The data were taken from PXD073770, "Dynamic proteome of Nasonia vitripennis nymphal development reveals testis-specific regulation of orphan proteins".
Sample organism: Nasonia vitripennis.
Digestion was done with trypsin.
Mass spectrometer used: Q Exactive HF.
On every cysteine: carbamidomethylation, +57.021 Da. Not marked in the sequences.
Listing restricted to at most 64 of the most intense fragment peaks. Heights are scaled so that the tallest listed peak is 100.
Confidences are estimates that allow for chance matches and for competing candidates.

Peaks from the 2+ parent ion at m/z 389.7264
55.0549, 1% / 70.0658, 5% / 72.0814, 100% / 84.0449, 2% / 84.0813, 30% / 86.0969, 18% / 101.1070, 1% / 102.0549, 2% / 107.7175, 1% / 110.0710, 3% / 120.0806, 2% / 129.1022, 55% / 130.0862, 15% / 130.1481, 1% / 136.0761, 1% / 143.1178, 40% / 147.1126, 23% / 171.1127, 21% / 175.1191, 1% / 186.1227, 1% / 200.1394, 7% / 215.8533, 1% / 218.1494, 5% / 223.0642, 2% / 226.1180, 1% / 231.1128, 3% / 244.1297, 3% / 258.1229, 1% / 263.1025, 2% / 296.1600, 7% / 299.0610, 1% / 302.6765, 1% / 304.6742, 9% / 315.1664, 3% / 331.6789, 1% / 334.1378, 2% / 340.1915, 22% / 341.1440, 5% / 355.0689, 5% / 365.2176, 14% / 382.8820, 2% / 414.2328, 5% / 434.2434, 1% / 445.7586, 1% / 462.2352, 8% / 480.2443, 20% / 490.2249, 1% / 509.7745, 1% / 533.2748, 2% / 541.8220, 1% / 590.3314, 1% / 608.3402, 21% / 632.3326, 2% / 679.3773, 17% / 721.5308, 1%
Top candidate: VAKDFAK
Estimated confidence: 99%
Could also be: none
Chemical formula: C36H59N9O10 | Precursor error: -0.3 ppm | Explained intensity: 86% | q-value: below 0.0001 | Source protein: Protein disulfide-isomerase (A0A7M7G183) | Position in protein: 283-289 | Residues whose order the peaks leave open: none
Ion assignments:
ion	m/z
Imm-V	72.0814
Imm-K-NH3	84.0813
Imm-K	101.1070
Imm-F	120.0806
y1-H2O	129.1022
y1-NH3	130.0862
a2	143.1178
y1	147.1126
b2	171.1127
y2-H2O	200.1394
y2	218.1494
internal KD	244.1297
internal DF	263.1025
y5-NH3^2	296.1600
y5^2	304.6742
internal AKD	315.1664
y6-NH3^2	331.6789
internal DFA	334.1378
y6^2	340.1915
y3	365.2176
b4	414.2328
y4-H2O	462.2352
y4	480.2443
y5-H2O	590.3314
y5	608.3402
b6	632.3326
y6	679.3773